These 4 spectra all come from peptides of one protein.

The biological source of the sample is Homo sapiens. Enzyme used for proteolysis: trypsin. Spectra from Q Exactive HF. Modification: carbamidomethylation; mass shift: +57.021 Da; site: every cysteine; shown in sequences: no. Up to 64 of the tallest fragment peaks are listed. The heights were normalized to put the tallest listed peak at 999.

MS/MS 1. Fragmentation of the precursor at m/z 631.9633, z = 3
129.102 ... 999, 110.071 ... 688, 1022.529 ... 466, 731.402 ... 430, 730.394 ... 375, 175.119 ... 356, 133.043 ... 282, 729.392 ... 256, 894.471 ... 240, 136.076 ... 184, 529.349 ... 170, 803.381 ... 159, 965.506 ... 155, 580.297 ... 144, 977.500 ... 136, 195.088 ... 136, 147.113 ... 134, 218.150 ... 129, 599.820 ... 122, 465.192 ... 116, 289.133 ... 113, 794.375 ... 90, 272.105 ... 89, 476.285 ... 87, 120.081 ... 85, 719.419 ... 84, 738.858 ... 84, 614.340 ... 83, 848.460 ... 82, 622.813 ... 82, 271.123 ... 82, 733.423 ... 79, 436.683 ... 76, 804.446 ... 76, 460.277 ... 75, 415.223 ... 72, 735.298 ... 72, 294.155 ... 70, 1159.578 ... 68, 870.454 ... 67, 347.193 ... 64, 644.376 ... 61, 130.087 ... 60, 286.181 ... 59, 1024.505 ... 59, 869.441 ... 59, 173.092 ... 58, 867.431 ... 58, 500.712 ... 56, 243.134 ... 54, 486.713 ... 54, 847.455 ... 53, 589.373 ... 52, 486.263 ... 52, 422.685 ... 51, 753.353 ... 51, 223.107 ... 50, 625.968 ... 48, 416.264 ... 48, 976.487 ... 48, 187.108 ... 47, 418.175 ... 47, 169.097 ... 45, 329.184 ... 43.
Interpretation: CKETSEHGAYSDLLQR
Probability: 99%
Assigned peaks:
110.071,Imm-H
133.043,a(1)
136.076,Imm-Y
175.119,y(1)
195.088,int. HG
271.123,b(2)-H2O
272.105,b(2)-NH3
289.133,b(2)
416.264,y(3)
418.175,b(3)
436.683,b(7)(2+)
465.192,b(8)(2+)
500.712,b(9)(2+)
529.349,y(4)
580.297,y(10)(2+)
625.968,parent-H2O(3+)
644.376,y(5)
731.402,y(6)
735.298,b(6)
738.858,y(13)(2+)
794.375,y(14)-H2O(2+)
803.381,y(14)(2+)
867.431,y(15)(2+)
894.471,y(7)
965.506,y(8)
1022.529,y(9)
1159.578,y(10)

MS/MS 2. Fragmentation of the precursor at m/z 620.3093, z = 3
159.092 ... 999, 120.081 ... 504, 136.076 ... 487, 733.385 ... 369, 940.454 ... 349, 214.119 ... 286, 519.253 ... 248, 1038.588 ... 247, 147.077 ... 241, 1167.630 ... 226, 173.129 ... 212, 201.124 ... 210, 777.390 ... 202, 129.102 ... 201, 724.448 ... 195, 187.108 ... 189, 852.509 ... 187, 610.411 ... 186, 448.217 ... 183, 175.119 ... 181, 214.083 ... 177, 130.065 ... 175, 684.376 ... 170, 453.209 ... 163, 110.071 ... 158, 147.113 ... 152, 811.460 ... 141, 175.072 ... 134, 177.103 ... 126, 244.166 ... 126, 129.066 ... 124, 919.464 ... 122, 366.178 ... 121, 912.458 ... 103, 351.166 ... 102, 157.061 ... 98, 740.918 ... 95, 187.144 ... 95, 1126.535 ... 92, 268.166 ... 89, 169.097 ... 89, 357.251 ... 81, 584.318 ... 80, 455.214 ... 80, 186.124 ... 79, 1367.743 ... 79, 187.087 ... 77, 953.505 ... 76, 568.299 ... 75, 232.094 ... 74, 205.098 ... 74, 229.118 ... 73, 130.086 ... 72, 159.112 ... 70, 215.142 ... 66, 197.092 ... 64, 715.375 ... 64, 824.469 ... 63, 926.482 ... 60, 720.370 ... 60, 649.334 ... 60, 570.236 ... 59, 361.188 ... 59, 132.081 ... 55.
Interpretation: DLHSPVAGYWLTASGER
Probability: 99%
Assigned peaks:
110.071,Imm-H
129.066,int. AG
136.076,Imm-Y
159.092,Imm-W
175.119,y(1)
201.124,a(2)
229.118,b(2)
268.166,int. PVA
366.178,b(3)
448.217,y(4)
453.209,b(4)
519.253,y(5)
649.334,b(6)
715.375,y(7)-H2O
720.370,b(7)
733.385,y(7)
777.390,b(8)
912.458,a(9)
919.464,y(8)
940.454,b(9)
1126.535,b(10)

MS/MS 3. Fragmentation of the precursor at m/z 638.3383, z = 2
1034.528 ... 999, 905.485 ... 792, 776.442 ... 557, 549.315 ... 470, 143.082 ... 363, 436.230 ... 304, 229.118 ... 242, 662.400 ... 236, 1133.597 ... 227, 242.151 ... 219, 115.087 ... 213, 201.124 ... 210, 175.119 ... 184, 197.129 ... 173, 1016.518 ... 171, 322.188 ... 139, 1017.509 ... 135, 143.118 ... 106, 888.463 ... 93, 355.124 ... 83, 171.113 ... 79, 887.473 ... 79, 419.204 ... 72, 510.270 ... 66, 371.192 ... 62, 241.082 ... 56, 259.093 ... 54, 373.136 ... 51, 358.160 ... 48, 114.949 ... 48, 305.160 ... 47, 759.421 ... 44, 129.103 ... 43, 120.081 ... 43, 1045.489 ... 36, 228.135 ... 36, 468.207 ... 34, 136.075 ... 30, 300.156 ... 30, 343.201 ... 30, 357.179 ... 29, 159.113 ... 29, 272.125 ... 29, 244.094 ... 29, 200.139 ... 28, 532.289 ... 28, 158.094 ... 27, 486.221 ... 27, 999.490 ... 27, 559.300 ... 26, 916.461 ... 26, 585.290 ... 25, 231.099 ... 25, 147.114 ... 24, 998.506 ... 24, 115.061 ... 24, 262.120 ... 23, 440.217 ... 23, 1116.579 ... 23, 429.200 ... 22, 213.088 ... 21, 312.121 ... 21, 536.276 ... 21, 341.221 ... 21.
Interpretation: AAVEENLLNFR
Probability: 99%
Assigned peaks:
115.087,a(2)
120.081,Imm-F
143.082,b(2)
143.118,int. AV-CO
158.094,y(1)-NH3
171.113,int. AV
175.119,y(1)
200.139,int. NL-CO
201.124,int. VE-CO
228.135,int. NL
229.118,int. VE
231.099,int. EE-CO
241.082,int. EE-H2O
242.151,b(3)
244.094,int. EN
259.093,int. EE
262.120,int. NF
300.156,int. AVE
305.160,y(2)-NH3
322.188,y(2)
341.221,int. NLL
355.124,int. EEN-H2O
357.179,int. ENL
358.160,int. VEE
371.192,b(4)
373.136,int. EEN
419.204,y(3)-NH3
429.200,int. AVEE
436.230,y(3)
486.221,int. EENL
532.289,y(4)-NH3
549.315,y(4)
662.400,y(5)
759.421,y(6)-NH3
776.442,y(6)
887.473,y(7)-H2O
888.463,y(7)-NH3
905.485,y(7)
1016.518,y(8)-H2O
1017.509,y(8)-NH3
1034.528,y(8)
1116.579,y(9)-NH3
1133.597,y(9)

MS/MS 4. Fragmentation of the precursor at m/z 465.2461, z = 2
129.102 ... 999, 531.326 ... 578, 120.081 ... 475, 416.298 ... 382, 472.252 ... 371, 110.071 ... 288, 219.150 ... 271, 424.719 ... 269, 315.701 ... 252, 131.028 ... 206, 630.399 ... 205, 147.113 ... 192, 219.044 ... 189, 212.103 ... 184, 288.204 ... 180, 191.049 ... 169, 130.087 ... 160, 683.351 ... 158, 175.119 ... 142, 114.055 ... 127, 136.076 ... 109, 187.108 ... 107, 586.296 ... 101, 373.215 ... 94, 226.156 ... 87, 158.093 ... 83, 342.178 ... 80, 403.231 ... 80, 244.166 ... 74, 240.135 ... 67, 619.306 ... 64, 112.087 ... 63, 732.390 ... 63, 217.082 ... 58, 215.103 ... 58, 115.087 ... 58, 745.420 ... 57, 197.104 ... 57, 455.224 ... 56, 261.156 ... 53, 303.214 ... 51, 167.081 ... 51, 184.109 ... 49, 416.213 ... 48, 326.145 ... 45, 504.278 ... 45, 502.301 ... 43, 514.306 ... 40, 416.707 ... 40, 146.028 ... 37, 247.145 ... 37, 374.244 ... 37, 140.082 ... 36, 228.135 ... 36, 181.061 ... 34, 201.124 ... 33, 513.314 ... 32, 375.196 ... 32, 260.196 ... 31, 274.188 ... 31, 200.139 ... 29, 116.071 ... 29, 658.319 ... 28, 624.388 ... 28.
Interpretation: VFPNPNNK
Probability: 99%
Assigned peaks:
120.081,Imm-F
129.102,y(1)-H2O
130.087,y(1)-NH3
147.113,y(1)
219.150,a(2)
247.145,b(2)
261.156,y(2)
326.145,int. NPN
342.178,y(6)(2+)
375.196,y(3)
455.224,y(4)-NH3
472.252,y(4)
586.296,y(5)
683.351,y(6)

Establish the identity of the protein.
Isoform 3 of Dystonin (DST, Q03001-3).